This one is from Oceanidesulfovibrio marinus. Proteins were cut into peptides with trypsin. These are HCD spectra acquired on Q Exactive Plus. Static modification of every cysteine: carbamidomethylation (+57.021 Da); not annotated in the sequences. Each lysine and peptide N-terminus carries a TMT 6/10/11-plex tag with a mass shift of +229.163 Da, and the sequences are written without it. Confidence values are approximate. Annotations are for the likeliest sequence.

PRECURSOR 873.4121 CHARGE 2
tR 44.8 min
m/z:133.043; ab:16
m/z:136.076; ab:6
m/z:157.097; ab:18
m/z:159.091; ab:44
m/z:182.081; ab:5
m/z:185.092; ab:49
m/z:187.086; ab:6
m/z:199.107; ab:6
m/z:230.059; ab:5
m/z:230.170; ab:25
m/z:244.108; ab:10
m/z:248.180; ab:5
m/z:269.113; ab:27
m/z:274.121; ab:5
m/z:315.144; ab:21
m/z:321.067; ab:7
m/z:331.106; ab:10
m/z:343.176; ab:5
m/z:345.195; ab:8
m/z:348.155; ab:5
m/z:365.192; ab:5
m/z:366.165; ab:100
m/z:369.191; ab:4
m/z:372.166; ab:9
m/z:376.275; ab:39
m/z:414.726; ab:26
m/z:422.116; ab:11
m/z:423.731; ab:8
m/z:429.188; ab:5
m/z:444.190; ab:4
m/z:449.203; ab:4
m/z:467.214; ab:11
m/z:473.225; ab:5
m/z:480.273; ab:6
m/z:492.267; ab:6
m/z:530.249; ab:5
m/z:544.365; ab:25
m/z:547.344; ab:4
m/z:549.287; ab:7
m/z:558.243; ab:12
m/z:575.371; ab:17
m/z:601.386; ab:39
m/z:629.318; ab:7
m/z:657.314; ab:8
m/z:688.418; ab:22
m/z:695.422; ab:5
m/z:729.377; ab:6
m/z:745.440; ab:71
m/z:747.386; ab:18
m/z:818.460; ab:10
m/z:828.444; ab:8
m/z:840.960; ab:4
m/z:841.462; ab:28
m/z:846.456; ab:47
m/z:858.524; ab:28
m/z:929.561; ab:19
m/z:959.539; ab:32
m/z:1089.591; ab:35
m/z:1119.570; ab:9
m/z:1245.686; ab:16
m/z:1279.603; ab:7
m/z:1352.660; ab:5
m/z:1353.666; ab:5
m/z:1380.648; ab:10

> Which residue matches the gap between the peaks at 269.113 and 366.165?
Gap 97.052: proline (P), residue mass 97.053.

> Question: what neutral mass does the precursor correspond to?
1744.810 Da, where the mass equals 2 times (m/z − 1.00728).

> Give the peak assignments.
  182.081 y1 +Y
  269.113 y2 +S
  366.165 y3 +P
  467.214 y4 +T
  345.195 b1 +D
  492.267 b2 +F
  549.287 b3 +G
  747.386 b5 +PT
  846.456 b6 +V
  959.539 b7 +I
  1119.570 b8 +C
  1279.603 b9 +C
  1380.648 b10 +T
  348.155 y3-H2O
  449.203 y4-H2O
  729.377 b5-H2O
  828.444 b6-H2O
  818.460 a6
  1352.660 a10
  422.116 CCT internal
  133.043 imm. C(cam)
  136.076 imm. Y
  230.170 tag ion
  1353.666 a10 13C

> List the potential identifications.
DFGPTVICCTPSY, probability 99%

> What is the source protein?
Phenylacetate-coenzyme A ligase (E8L03_02535, A0ABX6NE47), residues 172 to 184; the same sequence is also encoded elsewhere (other genes: 1).

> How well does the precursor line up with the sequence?
The error is +5.3 ppm relative to the theoretical m/z of 873.4074.